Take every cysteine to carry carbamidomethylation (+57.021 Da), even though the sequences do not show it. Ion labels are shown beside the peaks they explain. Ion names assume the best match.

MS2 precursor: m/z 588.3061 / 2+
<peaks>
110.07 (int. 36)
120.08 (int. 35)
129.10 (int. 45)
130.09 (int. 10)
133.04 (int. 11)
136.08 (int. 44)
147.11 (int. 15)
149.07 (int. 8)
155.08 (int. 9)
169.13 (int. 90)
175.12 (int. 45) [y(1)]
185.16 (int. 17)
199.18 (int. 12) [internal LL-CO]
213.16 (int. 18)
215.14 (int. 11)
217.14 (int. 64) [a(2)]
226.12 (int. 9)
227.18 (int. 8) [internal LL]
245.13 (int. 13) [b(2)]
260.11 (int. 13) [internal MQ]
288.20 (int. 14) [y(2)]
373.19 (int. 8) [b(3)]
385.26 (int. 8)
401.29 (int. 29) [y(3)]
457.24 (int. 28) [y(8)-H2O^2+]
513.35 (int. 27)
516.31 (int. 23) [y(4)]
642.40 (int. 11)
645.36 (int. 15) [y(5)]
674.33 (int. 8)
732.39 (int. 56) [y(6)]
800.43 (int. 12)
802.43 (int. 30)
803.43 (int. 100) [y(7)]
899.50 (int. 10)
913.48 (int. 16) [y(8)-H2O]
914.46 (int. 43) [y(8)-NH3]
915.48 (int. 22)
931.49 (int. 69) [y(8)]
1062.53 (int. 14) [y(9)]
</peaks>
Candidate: LMQASEDLLR - very strong
Modified residues: none | Elemental formula: C49H86N14O17S | Calculated monoisotopic mass: 1174.6016 Da | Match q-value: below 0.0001 | Protein's organism: Oryctolagus cuniculus | Order not fixed by the main ion series: none

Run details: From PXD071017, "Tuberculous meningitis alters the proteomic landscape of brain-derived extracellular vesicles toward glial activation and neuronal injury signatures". The sample under study is from Oryctolagus cuniculus. Sample conditions: material: brain-derived extracellular vesicles. Enzyme used for proteolysis: trypsin. Data were collected on Orbitrap Exploris 240.